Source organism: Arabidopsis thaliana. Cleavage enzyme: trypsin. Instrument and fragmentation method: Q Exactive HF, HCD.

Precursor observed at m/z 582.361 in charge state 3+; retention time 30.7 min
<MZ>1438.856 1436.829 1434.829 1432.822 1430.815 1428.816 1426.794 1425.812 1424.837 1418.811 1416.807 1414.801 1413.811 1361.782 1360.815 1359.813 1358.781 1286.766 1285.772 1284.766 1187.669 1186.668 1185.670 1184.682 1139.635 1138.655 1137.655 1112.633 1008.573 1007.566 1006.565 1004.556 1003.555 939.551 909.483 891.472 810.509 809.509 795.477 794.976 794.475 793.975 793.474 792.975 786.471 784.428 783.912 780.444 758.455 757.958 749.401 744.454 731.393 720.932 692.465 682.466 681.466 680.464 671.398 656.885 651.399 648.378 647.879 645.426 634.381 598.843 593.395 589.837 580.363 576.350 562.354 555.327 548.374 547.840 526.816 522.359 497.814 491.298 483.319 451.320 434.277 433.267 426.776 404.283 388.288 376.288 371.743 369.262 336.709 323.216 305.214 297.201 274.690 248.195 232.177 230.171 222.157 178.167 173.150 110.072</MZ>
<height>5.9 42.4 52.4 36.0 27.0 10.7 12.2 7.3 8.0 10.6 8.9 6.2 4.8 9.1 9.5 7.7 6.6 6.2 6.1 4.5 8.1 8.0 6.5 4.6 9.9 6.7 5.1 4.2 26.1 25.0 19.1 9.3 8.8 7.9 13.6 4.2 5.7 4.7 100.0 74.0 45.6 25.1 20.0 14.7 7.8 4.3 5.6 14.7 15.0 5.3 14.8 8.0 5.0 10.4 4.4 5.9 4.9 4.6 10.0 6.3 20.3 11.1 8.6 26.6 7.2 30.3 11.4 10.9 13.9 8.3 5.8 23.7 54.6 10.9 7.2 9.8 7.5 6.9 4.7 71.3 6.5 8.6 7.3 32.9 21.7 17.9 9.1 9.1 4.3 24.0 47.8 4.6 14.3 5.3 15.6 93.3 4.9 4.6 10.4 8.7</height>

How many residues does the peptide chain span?
7 residues.

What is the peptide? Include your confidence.
1) [TMTpro]-VK[TMTpro]EEAEK[TMTpro] | 0.99

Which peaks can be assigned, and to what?
305.214 = whole tag | 376.288 = a1 | 404.283 = b1 | 451.320 = y1 | 483.319 = b3++ | 547.840 = b4++ | 562.354 = y2-H2O | 580.363 = y2 | 647.879 = b6++ | 648.378 = b6++ isotope | 651.399 = y3 | 671.398 = y6++ | 780.444 = y4 | 891.472 = y5-H2O | 909.483 = y5

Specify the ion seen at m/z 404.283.
m/z 404.283 is b1: the first residue (V), charge 1+.

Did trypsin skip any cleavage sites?
1 skipped, after K2.

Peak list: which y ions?
y1, y2, y3, y4, y5 and y6.

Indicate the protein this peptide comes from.
(thale cress) hypothetical protein (AT9943_LOCUS7243, A0A7G2EB63), residues 357 to 363; it is shared, with other genes numbering 5.